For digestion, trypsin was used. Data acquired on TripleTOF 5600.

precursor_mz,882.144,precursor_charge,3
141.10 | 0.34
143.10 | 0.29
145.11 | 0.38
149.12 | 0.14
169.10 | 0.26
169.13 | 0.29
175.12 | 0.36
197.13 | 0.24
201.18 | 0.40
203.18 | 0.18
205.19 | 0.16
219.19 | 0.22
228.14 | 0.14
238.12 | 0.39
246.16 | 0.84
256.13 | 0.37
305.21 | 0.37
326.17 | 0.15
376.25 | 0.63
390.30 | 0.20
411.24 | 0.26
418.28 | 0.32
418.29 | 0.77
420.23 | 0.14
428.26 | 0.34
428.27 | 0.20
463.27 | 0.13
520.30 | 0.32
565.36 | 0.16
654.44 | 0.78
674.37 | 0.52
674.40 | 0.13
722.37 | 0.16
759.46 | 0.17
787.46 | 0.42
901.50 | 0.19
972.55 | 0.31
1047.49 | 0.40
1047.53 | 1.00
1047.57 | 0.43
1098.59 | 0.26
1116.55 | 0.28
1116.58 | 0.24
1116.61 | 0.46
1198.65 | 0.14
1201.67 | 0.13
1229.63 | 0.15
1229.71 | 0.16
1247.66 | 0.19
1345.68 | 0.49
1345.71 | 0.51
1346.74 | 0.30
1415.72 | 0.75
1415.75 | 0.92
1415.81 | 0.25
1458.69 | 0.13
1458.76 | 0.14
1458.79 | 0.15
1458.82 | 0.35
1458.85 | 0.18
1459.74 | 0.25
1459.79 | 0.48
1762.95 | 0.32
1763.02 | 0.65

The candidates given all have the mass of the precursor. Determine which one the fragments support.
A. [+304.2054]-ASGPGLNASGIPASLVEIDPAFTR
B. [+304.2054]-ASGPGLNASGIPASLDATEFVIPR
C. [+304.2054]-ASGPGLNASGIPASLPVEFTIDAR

Candidate C: [+304.2054]-ASGPGLNASGIPASLPVEFTIDAR. Ion matches (b and y): 11 for A, 11 for B and 13 for C.

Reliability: 99%
Matched peaks:
1047.53  y9
1415.75  y13
246.16  y2
376.25  b1
674.37  b5
1116.61  b10
787.46  b6
305.21  tag ion
256.13  internal-PAS
175.12  y1
520.30  b3
972.55  b8
1098.59  b10-H2O
1247.66  y11
901.50  b7
722.37  y6